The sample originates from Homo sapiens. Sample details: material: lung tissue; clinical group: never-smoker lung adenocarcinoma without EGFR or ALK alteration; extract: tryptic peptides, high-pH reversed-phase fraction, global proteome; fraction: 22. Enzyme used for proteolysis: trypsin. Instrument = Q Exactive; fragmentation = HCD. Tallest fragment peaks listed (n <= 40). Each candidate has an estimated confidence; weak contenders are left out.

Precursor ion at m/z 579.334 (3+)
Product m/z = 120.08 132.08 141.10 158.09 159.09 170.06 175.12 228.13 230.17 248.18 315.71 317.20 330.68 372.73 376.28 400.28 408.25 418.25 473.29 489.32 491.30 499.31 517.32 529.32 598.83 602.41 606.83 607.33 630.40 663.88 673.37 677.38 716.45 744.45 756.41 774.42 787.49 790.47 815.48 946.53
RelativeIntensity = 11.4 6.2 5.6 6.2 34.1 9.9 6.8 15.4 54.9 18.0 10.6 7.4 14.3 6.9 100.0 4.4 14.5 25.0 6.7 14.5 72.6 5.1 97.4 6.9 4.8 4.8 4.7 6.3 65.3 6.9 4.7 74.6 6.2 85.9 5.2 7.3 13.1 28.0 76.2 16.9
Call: (tmt)-STVINAMLWDK(tmt) (prob. 0.99)
Bond coverage: 10 of 10; From protein: Mitofusin-2 (MFN2, O95140); Observed mass: 1734.980 Da; Stretches of unproven order: none
Ions assigned:
159.09,Imm-W
228.13,int IN
230.17,whole tag
317.20,b(1)
330.68,y(3)-NH3(2+)
376.28,y(1)
418.25,b(2)
473.29,y(2)-H2O
489.32,a(3)
491.30,y(2)
499.31,b(3)-H2O
517.32,b(3)
602.41,a(4)
630.40,b(4)
677.38,y(3)
716.45,a(5)
744.45,b(5)
787.49,a(6)
790.47,y(4)
815.48,b(6)
946.53,b(7)